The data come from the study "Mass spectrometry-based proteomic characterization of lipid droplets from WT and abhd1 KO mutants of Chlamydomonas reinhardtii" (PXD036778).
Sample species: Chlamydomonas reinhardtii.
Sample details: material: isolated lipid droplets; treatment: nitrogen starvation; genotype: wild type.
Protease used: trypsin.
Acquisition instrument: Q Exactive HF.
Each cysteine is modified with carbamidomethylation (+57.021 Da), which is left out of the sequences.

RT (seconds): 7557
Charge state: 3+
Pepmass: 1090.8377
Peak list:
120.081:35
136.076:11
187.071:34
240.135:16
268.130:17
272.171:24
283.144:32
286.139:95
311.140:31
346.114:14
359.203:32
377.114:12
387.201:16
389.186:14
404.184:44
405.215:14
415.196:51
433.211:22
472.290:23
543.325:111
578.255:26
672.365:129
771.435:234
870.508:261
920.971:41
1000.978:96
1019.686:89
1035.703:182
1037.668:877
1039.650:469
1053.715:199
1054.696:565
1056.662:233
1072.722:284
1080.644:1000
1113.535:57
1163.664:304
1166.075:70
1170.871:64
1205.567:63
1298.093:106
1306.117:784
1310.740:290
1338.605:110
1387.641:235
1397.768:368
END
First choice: EGVFYGQCSELCGANHSFM(ox)PIVVEAISPR (0.90)
PTMs: oxidation on M19; Precursor error: -1.0 ppm; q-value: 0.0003; Precursor neutral mass: 3269.491 Da; Order taken from the database: E1-G2, Y5-L11, G13-M19, P20-I21, P28-R29
Annotated peaks:
y2 +PR: 272.171
y3 +S: 359.203
y4 +I: 472.290
y5 +A: 543.325
y6 +E: 672.365
y7 +V: 771.435
y8 +V: 870.508
y10 +PI: 1080.644
y17++: 920.971
y18++ +C: 1000.978
b2 +EG: 187.071
b3 +V: 286.139
b4 +F: 433.211
y12-CH4SO: 1310.740
y20-NH3++: 1113.535
b3-H2O: 268.130
b4-H2O: 415.196
b5-H2O: 578.255
a4: 405.215
CSE internal: 377.114
immonium F: 120.081
immonium Y: 136.076